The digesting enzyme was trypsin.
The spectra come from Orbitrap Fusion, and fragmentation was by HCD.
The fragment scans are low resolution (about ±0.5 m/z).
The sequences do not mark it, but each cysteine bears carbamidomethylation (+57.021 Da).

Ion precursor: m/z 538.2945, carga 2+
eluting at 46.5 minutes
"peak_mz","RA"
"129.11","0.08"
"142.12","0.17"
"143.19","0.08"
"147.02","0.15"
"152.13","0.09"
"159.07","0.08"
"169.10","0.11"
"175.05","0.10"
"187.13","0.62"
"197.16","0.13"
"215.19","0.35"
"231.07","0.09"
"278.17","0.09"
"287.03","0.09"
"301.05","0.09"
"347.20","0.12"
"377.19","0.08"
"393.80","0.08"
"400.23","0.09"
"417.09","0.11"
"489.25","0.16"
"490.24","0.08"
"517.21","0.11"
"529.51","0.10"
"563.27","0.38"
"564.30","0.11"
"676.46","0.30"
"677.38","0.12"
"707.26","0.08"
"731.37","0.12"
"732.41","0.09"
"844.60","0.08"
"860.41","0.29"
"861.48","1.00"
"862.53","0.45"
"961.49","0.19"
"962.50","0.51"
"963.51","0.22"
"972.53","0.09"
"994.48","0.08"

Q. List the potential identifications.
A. LTGQLGEVMK
Confidence: 99%

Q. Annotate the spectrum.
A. 861.48 (y8), 187.13 (a2), 962.50 (y9), 862.53 (y8 M+1), 563.27 (y5), 215.19 (b2), 676.46 (y6), 963.51 (y9 M+1), 489.25 (y4-NH3), 147.02 (y1), 197.16 (b2-H2O), 677.38 (y6 M+1), 564.30 (y5 M+1), 529.51 (p-H2O²⁺), 278.17 (y2), 400.23 (b4), 129.11 (y1-H2O), 377.19 (y3)

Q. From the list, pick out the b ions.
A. b2 and b4.

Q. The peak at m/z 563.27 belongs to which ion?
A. The identity of the m/z 563.27 peak is y5: the last 5 residues (GEVMK), charge 1+.

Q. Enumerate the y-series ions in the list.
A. y1, y2, y3, y5, y6, y8 and y9.